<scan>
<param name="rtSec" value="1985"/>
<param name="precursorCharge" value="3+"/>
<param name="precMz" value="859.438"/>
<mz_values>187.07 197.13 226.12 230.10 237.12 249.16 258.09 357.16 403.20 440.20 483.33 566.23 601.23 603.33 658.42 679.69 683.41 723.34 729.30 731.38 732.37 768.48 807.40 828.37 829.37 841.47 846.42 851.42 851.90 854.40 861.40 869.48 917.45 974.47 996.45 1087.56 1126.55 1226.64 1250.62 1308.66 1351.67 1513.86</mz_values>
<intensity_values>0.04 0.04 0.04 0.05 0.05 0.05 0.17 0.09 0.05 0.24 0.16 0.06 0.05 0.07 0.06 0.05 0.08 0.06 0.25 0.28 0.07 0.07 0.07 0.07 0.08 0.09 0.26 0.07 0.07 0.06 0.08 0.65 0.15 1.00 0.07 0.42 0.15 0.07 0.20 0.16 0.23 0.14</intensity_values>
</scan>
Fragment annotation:
int. EG 187.07
int. PC[+57.0215]-CO 230.10
int. PC[+57.0215] 258.09
int. PC[+57.0215]V 357.16
b5 483.33
y5 603.33
b7 683.41
y7 731.38
y8-NH3 829.37
y8 846.42
y16++ 854.40
b9 869.48
y9 917.45
y10 974.47
y11 1087.56
b11 1126.55
y12 1250.62
b13-H2O 1308.66
y13 1351.67
Proposed peptides:
1) KIAAVAEGEPC[+57.0215]VTYIGADGAGHYVK - 0.99
Formula: C114H178N30O36S
Calculated monoisotopic mass: 2575.2741 Da
Explained intensity: 70%
Bonds covered: 12 of 24
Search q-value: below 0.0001

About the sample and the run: Digestion protease: trypsin. Note that the data were acquired on Q Exactive HF with HCD fragmentation.